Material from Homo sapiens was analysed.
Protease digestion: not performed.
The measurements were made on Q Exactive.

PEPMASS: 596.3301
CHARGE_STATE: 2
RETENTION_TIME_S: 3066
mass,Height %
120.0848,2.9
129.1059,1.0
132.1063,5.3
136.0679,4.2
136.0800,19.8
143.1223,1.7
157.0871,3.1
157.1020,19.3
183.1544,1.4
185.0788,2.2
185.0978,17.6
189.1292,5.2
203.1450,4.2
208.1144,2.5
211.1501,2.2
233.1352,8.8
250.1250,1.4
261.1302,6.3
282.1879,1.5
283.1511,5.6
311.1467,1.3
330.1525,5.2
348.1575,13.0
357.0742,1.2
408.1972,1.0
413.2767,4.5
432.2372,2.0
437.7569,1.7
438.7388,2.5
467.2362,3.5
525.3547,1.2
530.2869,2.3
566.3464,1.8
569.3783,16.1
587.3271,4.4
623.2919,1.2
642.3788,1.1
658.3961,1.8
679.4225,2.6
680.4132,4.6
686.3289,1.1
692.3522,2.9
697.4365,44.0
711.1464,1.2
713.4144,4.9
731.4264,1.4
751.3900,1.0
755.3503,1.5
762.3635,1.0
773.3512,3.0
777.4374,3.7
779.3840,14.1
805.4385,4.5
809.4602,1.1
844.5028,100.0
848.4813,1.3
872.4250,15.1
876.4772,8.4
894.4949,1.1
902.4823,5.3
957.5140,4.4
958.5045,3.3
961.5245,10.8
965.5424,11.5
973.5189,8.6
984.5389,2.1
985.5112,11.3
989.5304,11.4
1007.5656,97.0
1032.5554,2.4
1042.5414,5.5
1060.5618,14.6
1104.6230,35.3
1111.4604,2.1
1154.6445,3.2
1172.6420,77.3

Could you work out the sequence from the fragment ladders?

The neutral mass is 1190.646 Da for the 2+ precursor at m/z 596.3301.

Reading from the C-terminal end, the y series starts at water plus a proton (19.018):
y(n) 413.2767: +394.2589 = residues left unassigned
y(n) 569.3783: +156.1016 = R
y(n) 697.4365: +128.0582 = Q
y(n) 844.5028: +147.0663 = F
y(n) 1007.5656: +163.0628 = Y
y(n) 1104.6230: +97.0574 = P
Step from the last y ion to MH+: 87.03 = S

Here is the b series, read from the N-terminus and starting from a proton (1.007):
b(n) 348.1575: +347.1502 = residues left unassigned
b(n) 779.3840: +431.2265 = residues left unassigned
b(n) 989.5304: +210.1464 = possibly L/I + P
b(n) 1060.5618: +71.0314 = A
What remains between the final b ion and the whole peptide (MH+, less water)? 113.08 = L/I

Reading, N- to C-terminus: SPYFQR<gap 210.1464>AL (unresolved stretches are given as masses). I and L are not distinguished.

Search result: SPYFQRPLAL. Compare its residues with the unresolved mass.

210.1464: PL, 210.137 by calculation
The whole peptide comes to 1190.645 Da, against 1190.646 measured.

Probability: 99%
Assignments:
844.5028: y7
1007.5656: y8
697.4365: y6
1104.6230: y9
569.3783: y5
1060.5618: b9
779.3840: b6
348.1575: b3
989.5304: b8
961.5245: a8
1042.5414: b9-H2O
680.4132: y6-NH3
413.2767: y4
587.3271: precursor-H2O++
692.3522: int. PYFQR
432.2372: int. FQR
751.3900: a6
762.3635: b6-NH3